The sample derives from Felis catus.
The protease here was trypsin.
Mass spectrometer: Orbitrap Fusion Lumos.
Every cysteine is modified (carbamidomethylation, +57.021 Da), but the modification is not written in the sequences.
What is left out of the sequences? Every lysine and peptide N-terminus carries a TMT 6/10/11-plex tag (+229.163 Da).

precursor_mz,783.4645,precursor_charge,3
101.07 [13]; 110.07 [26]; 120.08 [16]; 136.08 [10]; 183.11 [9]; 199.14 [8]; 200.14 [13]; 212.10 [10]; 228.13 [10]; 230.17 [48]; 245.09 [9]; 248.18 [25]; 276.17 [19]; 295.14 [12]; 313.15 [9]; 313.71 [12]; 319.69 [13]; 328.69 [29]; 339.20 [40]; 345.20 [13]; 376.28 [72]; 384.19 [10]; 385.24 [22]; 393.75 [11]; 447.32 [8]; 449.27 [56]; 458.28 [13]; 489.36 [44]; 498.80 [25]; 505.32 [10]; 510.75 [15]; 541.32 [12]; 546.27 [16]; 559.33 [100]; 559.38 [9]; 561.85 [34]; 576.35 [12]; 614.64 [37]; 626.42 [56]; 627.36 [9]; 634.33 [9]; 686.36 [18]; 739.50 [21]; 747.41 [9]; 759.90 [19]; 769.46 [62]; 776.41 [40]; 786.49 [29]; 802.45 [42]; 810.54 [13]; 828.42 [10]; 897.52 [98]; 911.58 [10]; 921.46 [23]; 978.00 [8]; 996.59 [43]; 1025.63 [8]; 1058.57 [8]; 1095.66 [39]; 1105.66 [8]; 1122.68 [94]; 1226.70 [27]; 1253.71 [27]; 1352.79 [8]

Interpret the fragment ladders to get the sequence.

The precursor ion (m/z 783.4645, charge 3+) has a neutral mass of 2347.372 Da.

y ions: C-terminus first, starting mass water plus a proton (19.018):
y1 376.28: +357.26 = K(+229.16)
y2 489.36: +113.08 = L/I
y3 626.42: +137.06 = H
y4 739.50: +113.08 = L/I
y5 810.54: +71.04 = A
y6 911.58: +101.04 = T
y7 1025.63: +114.05 = N
y8 1122.68: +97.05 = P
y9 1253.71: +131.03 = M
y10 1352.79: +99.08 = V
From the last y ion to the whole peptide (MH+): 995.59 = a gap, not read here

From the N-terminus, the b series, with one proton (1.007) as its origin:
b1 345.20: +344.19 = D with the terminal +229.16
b2 458.28: +113.08 = L/I
b3 559.33: +101.05 = T
b5 769.46: +210.13 = possibly L/I + P (order not shown)
b6 897.52: +128.06 = Q
b7 996.59: +99.07 = V
b8 1095.66: +99.07 = V
b9 1226.70: +131.04 = M

That gives DLT(210.13 Da)QVVMPNTALHLK; these steps do not settle the rest. Read L as L or I.

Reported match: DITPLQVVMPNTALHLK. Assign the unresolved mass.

210.13 Da is PL, whose residues add up to 210.137.
Total: 2347.370 Da calculated, 2347.372 Da from the precursor.

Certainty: almost certain
Fragment ions:
immonium Q	101.07
immonium H	110.07
int. VV	199.14
int. QV-28	200.14
int. PN	212.10
int. QV	228.13
intact tag	230.17
int. PNT-18	295.14
int. PNT	313.15
y3^2+	313.71
int. PLQ	339.20
b1	345.20
y1	376.28
int. PNTA	384.19
b2	458.28
y2	489.36
b3-18	541.32
b3	559.33
y8^2+	561.85
y3	626.42
y9^2+	627.36
int. PNTALH	634.33
y4	739.50
b5	769.46
y5	810.54
b6	897.52
y6	911.58
b7	996.59
y7	1025.63
b8	1095.66
y8-17	1105.66
y8	1122.68
b9	1226.70
y9	1253.71
y10	1352.79